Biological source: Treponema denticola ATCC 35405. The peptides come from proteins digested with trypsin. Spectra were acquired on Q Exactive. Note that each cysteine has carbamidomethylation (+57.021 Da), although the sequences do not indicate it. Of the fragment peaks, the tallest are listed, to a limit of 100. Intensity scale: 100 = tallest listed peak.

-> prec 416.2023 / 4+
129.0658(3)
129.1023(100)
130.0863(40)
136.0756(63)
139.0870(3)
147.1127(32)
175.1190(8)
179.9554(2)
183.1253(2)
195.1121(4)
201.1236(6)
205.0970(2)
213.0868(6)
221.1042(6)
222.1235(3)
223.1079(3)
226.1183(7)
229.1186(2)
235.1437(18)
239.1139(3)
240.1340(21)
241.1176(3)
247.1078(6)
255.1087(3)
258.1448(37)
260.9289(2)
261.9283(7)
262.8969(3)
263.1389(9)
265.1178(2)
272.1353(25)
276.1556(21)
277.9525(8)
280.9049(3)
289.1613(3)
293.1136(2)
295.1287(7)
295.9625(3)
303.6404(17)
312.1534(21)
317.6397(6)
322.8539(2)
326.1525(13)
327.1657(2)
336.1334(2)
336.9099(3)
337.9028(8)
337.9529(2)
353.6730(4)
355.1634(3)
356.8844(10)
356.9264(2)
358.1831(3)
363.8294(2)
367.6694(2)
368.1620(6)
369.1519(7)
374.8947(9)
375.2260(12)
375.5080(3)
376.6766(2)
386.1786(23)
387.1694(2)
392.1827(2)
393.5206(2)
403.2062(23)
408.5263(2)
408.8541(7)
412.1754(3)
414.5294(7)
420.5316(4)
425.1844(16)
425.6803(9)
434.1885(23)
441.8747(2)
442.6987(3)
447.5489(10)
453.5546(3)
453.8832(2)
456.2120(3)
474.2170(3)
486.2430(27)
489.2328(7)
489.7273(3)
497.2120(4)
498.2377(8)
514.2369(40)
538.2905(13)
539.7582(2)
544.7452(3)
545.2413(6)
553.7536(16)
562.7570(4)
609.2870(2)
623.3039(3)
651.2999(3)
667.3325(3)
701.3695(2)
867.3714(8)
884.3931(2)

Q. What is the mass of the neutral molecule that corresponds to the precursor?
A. Neutral mass = 4 × (m/z − 1.00728) = 1660.780 Da.

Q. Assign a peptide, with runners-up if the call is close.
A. RDNQHTDKEYVEK - 0.99

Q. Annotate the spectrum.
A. y1-H2O (129.1023); imm. Y (136.0756); b4 (514.2369); y1-NH3 (130.0863); y2-H2O (258.1448); y1 (147.1127); a4 (486.2430); b2 (272.1353); b3 (386.1786); b7++ (434.1885); y2 (276.1556); int YV-CO (235.1437); b7-H2O++ (425.1844); b9-H2O++ (553.7536); y4 (538.2905); b5++ (326.1525); y3 (375.2260); int YV (263.1389); b7-NH3++ (425.6803); b7 (867.3714); b8++ (498.2377); b3-NH3 (369.1519); b8-H2O++ (489.2328); int VE-CO (201.1236); int HT-H2O (221.1042); b5-NH3++ (317.6397); b4-NH3 (497.2120); b9++ (562.7570); a5 (623.3039); b5 (651.2999); int TDKE (474.2170); a3 (358.1831); b8-NH3++ (489.7273); y5 (667.3325); int HT (239.1139); b2-NH3 (255.1087); b9+++ (375.5080); int EY-CO (265.1178); b6++ (376.6766); int EYV (392.1827); int EY (293.1136); b6-H2O++ (367.6694); int VE (229.1186)

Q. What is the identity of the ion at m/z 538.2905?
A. mz=538.2905; ion=y4; description=the last 4 residues (YVEK), charge 1+